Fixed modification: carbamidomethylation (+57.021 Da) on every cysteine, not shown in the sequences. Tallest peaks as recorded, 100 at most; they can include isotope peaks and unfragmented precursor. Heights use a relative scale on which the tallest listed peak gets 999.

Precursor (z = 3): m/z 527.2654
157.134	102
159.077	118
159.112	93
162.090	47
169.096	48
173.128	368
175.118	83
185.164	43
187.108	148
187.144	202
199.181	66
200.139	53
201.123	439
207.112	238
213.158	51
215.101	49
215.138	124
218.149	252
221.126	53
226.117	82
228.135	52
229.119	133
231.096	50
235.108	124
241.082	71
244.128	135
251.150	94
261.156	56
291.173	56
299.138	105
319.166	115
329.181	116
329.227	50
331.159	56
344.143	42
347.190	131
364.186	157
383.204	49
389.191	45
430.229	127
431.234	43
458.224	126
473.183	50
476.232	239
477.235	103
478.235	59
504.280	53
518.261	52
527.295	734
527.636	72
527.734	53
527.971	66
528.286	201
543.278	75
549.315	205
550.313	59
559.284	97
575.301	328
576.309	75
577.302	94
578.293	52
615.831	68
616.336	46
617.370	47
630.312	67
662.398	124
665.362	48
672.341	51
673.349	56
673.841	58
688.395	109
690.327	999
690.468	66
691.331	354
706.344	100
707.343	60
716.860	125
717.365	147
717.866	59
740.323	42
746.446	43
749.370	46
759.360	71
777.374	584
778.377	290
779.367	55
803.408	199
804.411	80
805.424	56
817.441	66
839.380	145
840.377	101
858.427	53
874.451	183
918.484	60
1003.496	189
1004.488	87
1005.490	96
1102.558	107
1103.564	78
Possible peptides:
* FSDKVEAIDVEEAK [99%]
Mods: none
Theoretical neutral mass: 1578.7777 Da
Error: -2.1 ppm
Matched intensity: 58%
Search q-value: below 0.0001
Precursor neutral mass: 1578.774 Da
Peak identities:
| m/z | ion |
|---|---|
| 690.327 | y6 |
| 777.374 | b7 |
| 201.123 | y2-17 |
| 691.331 | y6 isotope |
| 575.301 | y5 |
| 778.377 | b7 isotope |
| 218.149 | y2 |
| 476.232 | y4 |
| 207.112 | a2 |
| 803.408 | y7 |
| 1003.496 | y9 |
| 874.451 | y8 |
| 187.108 | internal-DV-28 |
| 717.365 | y13^2 isotope |
| 244.128 | internal-DK |
| 229.119 | internal-VE |
| 347.190 | y3 |
| 430.229 | internal-SDKV |
| 458.224 | y4-18 |
| 716.860 | y13^2 |
| 235.108 | b2 |
| 329.181 | y3-18 |
| 1102.558 | y10 |
| 477.235 | y4 isotope |
| 706.344 | b6 |
| 559.284 | b5-18 |
| 1005.490 | b9 |
| 577.302 | b5 |
| 804.411 | y7 isotope |
| 1103.564 | y10 isotope |
| 576.309 | y5 isotope |
| 543.278 | y10-17^2 |
| 759.360 | b7-18 |
| 615.831 | y11^2 |
| 707.343 | b6 isotope |
| 717.866 | y13^2 2nd isotope |
| 478.235 | y4 2nd isotope |
| 673.349 | y12^2 |
| 331.159 | internal-SDK |
| 200.139 | y2-18 |
| 473.183 | internal-DVEE |
| 215.101 | internal-DV |
| 616.336 | y11^2 isotope |
| 389.191 | b7^2 |
| 431.234 | internal-SDKV isotope |
| 344.143 | internal-DVE |

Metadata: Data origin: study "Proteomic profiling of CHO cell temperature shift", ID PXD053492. Biological source: Cricetulus griseus. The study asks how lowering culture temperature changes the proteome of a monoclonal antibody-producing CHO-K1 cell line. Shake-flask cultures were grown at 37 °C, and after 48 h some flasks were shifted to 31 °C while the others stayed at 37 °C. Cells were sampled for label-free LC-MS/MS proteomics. Recorded for this sample: strain: CHO-K1 (monoclonal antibody producing); material: cells; medium: SFM-II; treatment: temperature shift to 31 °C. Proteolytic enzyme: trypsin. Fragmentation was carried out by HCD, with Orbitrap Eclipse as the instrument.